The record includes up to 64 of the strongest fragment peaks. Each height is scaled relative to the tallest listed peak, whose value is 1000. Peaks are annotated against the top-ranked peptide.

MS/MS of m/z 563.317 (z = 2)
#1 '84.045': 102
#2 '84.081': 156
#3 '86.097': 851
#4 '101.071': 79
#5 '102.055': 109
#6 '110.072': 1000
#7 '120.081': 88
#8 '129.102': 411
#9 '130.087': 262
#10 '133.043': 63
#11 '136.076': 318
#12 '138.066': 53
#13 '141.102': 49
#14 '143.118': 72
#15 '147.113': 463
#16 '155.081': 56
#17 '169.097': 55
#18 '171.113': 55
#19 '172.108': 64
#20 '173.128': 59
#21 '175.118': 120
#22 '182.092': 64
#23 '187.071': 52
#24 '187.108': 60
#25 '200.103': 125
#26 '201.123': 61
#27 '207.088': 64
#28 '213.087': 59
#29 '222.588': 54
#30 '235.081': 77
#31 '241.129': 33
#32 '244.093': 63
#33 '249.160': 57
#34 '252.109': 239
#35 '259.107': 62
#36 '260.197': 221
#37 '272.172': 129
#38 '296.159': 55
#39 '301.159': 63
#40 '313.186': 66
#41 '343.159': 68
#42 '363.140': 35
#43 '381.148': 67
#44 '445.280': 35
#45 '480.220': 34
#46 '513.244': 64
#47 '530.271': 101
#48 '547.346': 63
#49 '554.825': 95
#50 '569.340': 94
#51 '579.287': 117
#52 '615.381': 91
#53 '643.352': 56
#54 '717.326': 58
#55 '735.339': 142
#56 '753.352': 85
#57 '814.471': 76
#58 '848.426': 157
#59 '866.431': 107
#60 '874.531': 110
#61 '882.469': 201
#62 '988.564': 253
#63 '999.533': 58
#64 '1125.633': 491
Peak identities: [(147.113, "y1 +K"), (260.197, "y2 +I"), (547.346, "y5 +SSI"), (874.531, "y8 +EVV"), (988.564, "y9 +N"), (252.109, "b2 +HN"), (381.148, "b3 +E"), (480.220, "b4 +V"), (579.287, "b5 +V"), (753.352, "b7 +SS"), (866.431, "b8 +I"), (129.102, "y1-H2O"), (130.087, "y1-NH3"), (235.081, "b2-NH3"), (363.140, "b3-H2O"), (735.339, "b7-H2O"), (848.426, "b8-H2O"), (1125.633, "parent"), (169.097, "internal-VS-H2O"), (173.128, "internal-SI-CO"), (187.108, "internal-VS"), (201.123, "internal-SI"), (244.093, "internal-NE"), (343.159, "internal-NEV"), (84.045, "immonium E-H2O"), (84.081, "immonium K-NH3"), (86.097, "immonium L/I"), (102.055, "immonium E"), (110.072, "immonium H")]
Putative IDs:
* HNEVVSSIIK (confidence 99%)
Calculated monoisotopic mass: 1124.6190 Da; Share of listed intensity explained: 68%; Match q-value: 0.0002; Organism: Verticillium dahliae; Measured neutral mass: 1124.619 Da; Residues whose order the peaks leave open: none

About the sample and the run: The specimen is from Verticillium dahliae JR2. The sample: strain: JR2; material: mycelium; medium: simulated xylem medium; time: 2 days; extract: GFP pull-down eluate. Protein digestion was performed with trypsin. For these measurements the instrument was Q Exactive HF. The software merged each recognised isotope cluster into one peak at charge 1.